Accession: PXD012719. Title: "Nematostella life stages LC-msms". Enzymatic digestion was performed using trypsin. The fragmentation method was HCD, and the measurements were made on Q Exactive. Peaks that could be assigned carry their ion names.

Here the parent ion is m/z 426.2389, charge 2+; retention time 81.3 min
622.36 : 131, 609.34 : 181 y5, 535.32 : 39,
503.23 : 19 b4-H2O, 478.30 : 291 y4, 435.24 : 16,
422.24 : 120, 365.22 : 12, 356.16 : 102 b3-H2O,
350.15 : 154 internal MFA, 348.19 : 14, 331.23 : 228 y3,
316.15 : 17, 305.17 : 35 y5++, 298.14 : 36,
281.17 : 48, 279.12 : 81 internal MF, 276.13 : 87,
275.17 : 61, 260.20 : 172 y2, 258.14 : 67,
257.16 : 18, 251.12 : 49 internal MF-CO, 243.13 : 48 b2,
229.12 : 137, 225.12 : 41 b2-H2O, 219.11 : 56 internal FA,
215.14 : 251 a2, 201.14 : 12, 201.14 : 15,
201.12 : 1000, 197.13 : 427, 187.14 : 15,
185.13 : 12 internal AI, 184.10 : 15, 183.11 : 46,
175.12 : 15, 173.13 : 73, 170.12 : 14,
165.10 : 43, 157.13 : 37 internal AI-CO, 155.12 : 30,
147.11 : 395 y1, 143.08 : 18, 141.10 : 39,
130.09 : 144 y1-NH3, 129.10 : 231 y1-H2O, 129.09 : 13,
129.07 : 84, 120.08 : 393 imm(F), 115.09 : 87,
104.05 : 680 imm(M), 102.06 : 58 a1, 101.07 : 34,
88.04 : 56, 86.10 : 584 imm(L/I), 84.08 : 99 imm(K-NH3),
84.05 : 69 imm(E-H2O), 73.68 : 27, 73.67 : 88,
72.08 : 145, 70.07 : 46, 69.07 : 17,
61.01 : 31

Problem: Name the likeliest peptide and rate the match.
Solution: EIMFAIK
How sure: 95%

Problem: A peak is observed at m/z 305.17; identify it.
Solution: It is y5++ at m/z 305.17: the last 5 residues (MFAIK), charge 2+.

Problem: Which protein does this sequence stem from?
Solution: dynamin GTPase (NEMVEDRAFT_v1g174867, A7SVT4), residues 387 to 393.

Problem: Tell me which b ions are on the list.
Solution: b2.

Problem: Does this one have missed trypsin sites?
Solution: Zero missed sites.